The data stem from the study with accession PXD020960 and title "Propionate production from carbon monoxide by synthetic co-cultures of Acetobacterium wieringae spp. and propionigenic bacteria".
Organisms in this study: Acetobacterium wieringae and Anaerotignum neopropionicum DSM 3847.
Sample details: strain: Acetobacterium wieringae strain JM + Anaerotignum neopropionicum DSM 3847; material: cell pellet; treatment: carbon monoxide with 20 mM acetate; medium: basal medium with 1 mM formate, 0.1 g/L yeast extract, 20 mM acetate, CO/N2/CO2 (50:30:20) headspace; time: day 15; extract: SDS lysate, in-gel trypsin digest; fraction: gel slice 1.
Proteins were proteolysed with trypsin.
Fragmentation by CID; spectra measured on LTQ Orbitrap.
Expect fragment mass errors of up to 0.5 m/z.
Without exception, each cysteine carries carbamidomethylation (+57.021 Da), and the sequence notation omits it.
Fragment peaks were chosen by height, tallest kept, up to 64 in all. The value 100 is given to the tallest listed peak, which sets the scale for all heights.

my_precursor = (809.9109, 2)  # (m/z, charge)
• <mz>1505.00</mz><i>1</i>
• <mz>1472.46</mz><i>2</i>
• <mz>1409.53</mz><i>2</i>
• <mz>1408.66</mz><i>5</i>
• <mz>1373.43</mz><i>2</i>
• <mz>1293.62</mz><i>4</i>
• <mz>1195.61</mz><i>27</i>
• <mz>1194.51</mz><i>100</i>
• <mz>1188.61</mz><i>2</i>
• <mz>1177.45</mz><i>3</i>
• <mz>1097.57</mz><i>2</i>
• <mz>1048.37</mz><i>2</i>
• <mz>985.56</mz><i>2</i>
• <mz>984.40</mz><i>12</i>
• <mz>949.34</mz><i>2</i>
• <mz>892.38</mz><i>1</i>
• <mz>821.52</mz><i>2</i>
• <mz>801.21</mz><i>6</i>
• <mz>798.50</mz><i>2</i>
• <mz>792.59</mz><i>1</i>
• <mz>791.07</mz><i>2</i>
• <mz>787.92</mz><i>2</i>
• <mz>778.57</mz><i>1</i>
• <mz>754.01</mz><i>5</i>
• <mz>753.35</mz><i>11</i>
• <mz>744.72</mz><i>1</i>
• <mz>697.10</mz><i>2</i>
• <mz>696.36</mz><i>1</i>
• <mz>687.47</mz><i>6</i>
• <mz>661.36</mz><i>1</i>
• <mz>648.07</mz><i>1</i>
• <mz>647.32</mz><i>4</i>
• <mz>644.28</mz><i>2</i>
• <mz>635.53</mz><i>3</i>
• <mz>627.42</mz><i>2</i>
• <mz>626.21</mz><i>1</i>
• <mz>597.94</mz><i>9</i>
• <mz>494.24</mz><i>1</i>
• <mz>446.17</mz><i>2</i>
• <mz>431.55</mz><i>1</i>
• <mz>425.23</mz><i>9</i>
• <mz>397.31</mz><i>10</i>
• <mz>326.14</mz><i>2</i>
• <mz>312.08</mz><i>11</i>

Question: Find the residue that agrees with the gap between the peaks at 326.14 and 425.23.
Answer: Here the gap is 99.09, a match for valine (V) with its residue mass of 99.07.

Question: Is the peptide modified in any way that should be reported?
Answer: No, none to report.

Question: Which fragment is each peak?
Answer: y6 at 661.36, y8 at 984.40, y9 at 1097.57, y10 at 1194.51, y10²⁺ at 597.94, y11 at 1293.62, y11²⁺ at 647.32, y12 at 1408.66, y13²⁺ at 753.35, b3 at 326.14, b4 at 425.23, b6 at 635.53, y6-NH3 at 644.28, y10-NH3 at 1177.45, a4 at 397.31, y8 iso1 at 985.56, y10 iso1 at 1195.61, y12 iso1 at 1409.53

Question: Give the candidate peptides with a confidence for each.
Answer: IPDVPIYCTENAVK [0.99]

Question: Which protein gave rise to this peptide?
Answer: Anaerobic nitric oxide reductase flavorubredoxin (norV, A0A1F2PKM5, Acetobacterium wieringae), residues 95 to 108.